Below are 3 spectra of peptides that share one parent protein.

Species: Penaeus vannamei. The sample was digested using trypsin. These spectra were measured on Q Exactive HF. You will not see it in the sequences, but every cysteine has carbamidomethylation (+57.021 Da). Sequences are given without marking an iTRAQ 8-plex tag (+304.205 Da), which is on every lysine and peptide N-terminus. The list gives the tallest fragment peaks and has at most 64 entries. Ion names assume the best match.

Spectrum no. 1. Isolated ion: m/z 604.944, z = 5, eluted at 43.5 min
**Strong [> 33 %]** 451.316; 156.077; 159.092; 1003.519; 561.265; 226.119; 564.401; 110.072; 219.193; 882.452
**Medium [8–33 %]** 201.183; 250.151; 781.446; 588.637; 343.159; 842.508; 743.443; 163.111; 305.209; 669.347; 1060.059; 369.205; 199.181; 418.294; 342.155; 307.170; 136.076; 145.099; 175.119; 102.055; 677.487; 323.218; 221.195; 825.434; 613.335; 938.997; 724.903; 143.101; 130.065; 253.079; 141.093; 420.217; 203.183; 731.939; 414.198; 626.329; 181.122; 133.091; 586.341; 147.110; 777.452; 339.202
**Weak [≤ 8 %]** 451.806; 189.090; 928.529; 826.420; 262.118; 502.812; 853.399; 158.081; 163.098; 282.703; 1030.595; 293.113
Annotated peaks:
451.32 y1 +K
564.40 y2 +I
282.70 y2++
677.49 y3 +L
451.81 y5++ +PQ
250.15 b2++ +GH
613.34 b3 +N
307.17 b3++
420.22 b5++ +PE
825.43 b12++
882.45 b13++ +N
588.64 b13+++
939.00 b14++ +I
626.33 b14+++
1003.52 b15++ +E
669.35 b15+++
1060.06 b16++ +L
339.20 internal LPQ
343.16 internal DNI
102.06 imm. E
110.07 imm. H
Likeliest peptide: GHNPEIVERPTDNIELPQLIK (0.99)

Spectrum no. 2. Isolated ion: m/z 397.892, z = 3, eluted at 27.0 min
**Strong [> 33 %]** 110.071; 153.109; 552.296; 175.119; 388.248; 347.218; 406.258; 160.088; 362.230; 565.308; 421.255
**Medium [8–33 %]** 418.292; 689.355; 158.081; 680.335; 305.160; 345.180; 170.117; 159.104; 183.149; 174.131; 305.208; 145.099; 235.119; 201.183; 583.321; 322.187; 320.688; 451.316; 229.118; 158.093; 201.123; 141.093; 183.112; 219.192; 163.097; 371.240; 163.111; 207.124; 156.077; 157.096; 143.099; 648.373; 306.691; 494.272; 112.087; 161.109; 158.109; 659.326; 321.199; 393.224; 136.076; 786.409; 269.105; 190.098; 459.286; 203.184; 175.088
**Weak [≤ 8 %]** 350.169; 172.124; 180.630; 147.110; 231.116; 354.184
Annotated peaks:
175.12 y1 +R
322.19 y2 +F
421.26 y3 +V
552.30 y4 +M
689.36 y5 +H
345.18 y5++
786.41 y6 +P
406.26 b1 +T
320.69 b3++ +PH
158.09 y1-NH3
305.16 y2-NH3
110.07 imm. H
112.09 imm. R-NH3
Likeliest peptide: TPHMVFR (0.99)

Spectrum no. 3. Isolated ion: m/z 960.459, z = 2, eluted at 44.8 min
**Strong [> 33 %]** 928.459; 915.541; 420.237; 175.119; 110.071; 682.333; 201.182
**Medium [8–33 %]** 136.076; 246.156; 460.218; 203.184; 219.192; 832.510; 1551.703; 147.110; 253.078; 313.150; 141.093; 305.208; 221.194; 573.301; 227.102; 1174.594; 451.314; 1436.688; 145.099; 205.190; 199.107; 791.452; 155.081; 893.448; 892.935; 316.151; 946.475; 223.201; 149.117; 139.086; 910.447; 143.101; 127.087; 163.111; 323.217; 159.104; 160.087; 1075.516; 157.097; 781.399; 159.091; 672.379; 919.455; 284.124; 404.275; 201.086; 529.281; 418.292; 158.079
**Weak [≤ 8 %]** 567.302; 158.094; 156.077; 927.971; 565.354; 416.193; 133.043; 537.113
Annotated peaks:
175.12 y1 +R
246.16 y2 +A
420.24 b1 +D
567.30 b2 +F
682.33 b3 +D
781.40 b4 +V
910.45 b5 +E
158.09 y1-NH3
946.48 y8-CH4SO
1075.52 y9-CH4SO
928.46 p-CH4SO++
Likeliest peptide: DFDVENM(ox)NLFEAR (0.99)

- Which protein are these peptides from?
  Translocation protein SEC63-like (C7M84_007788, A0A423TB76).

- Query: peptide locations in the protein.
  DFDVENMNLFEAR (46-58), TPHMVFR (422-428), GHNPEIVERPTDNIELPQLIK (443-463).

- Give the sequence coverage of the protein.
  41 of the 909 residues, or 5%.